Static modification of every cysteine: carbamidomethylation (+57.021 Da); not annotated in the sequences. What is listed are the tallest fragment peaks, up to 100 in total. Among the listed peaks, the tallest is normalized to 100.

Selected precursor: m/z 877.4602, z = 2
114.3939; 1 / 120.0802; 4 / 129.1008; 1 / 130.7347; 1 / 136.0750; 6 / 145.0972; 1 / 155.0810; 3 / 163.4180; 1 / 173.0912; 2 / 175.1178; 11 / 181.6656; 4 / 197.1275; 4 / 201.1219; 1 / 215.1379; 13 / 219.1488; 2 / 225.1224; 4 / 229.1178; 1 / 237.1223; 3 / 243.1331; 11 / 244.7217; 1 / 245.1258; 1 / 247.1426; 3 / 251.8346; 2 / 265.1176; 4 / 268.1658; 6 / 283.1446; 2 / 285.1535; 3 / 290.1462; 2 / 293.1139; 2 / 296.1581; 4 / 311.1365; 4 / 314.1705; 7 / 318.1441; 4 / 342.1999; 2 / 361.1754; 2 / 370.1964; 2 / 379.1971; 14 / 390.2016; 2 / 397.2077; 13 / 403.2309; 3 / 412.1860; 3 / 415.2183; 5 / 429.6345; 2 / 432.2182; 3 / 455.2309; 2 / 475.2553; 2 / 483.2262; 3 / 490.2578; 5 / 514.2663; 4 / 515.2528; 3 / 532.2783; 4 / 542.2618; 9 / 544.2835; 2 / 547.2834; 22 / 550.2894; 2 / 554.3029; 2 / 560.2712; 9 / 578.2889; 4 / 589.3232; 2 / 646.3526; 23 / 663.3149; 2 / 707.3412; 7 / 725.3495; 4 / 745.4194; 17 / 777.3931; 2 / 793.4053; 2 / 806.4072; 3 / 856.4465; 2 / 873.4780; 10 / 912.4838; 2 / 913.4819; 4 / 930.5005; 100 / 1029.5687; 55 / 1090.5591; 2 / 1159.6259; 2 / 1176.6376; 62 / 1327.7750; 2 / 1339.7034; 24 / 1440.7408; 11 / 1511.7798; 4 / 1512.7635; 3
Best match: ELATYFVGQVVGSLDR (confidence 99%)
Chemical formula: C79H124N20O25; Calculated mass: 1752.9046 Da; Intensity explained: 83%; Protein: Putative monooxygenase Rv1533 (Rv1533, O06179); Protein's organism: Mycobacterium tuberculosis; Residues the ladder does not order: E1-L2
Peak annotations: Imm-F at 120.0802, Imm-Y at 136.0750, internal-AT-28 at 145.0972, internal-AT-18 at 155.0810, internal-AT at 173.0912, y1 at 175.1178, internal-SL at 201.1219, a2 at 215.1379, internal-FV-28 at 219.1488, b2-18 at 225.1224, internal-LD at 229.1178, internal-TY-28 at 237.1223, b2 at 243.1331, internal-FV at 247.1426, internal-TY at 265.1176, internal-YF-28 at 283.1446, internal-VGQ at 285.1535, y2 at 290.1462, b3-18 at 296.1581, internal-YF at 311.1365, b3 at 314.1705, b4-18 at 397.2077, y3 at 403.2309, internal-TYF at 412.1860, b4 at 415.2183, internal-ATYF at 483.2262, y4 at 490.2578, y5 at 547.2834, a5 at 550.2894, b5-18 at 560.2712, b5 at 578.2889, y6 at 646.3526, b6-18 at 707.3412, b6 at 725.3495, y7 at 745.4194, b7-18 at 806.4072, y8-17 at 856.4465, y8 at 873.4780, y9-18 at 912.4838, y9-17 at 913.4819, y9 at 930.5005, y10 at 1029.5687, b10-18 at 1090.5591, y11 at 1176.6376, y12 at 1339.7034, y13 at 1440.7408, y14 at 1511.7798

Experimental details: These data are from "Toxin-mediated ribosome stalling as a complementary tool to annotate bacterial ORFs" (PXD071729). Taxonomy: Mycobacterium tuberculosis H37Rv. Enzyme: trypsin. MS/MS acquired on Orbitrap Eclipse.